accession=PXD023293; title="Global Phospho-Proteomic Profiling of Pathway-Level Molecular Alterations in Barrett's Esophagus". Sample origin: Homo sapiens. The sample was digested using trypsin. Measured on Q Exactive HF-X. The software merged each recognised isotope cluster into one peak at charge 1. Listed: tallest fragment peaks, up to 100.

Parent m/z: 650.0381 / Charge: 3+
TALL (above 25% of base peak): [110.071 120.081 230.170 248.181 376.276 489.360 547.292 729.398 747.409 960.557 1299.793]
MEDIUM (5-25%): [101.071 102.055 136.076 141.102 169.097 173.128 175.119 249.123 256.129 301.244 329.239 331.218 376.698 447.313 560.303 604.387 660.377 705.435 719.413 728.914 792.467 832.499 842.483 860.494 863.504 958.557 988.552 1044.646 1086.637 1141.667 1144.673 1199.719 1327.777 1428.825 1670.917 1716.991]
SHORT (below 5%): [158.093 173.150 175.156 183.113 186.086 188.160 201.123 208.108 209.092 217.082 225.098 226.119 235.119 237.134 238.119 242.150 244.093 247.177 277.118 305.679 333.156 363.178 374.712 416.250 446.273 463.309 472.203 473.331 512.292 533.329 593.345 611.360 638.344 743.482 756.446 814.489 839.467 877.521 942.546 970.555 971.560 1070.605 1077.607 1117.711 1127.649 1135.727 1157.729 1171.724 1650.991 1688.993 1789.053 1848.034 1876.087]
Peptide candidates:
  (tmt)-TTDLSIQPASTDLK(tmt) (99%)
Modifications: a TMT 6/10/11-plex tag on the N-terminus and a TMT 6/10/11-plex tag on K14
Formula: C79[13C]8H148N18[15N]2O29
Precursor mass error: -0.3 ppm
Explained intensity: 44%
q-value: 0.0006
From protein: Protein AHNAK2 (AHNAK2, Q8IVF2)
Measured neutral mass: 1947.092 Da
Order not fixed by the main ion series: T2-D3
Labelled peaks:
| m/z | ion |
|---|---|
| 101.071 | Q immonium |
| 230.170 | tag ion |
| 238.119 | int(PAS-H2O) |
| 256.129 | int(PAS) |
| 331.218 | b1 |
| 376.276 | y1 |
| 472.203 | int(PASTD) |
| 489.360 | y2 |
| 547.292 | b3 |
| 604.387 | y3 |
| 660.377 | b4 |
| 705.435 | y4 |
| 719.413 | a5 |
| 729.398 | b5-H2O |
| 747.409 | b5 |
| 792.467 | y5 |
| 832.499 | a6 |
| 842.483 | b6-H2O |
| 860.494 | b6 |
| 863.504 | y6 |
| 942.546 | y7-H2O |
| 960.557 | y7 |
| 988.552 | b7 |
| 1070.605 | y8-H2O |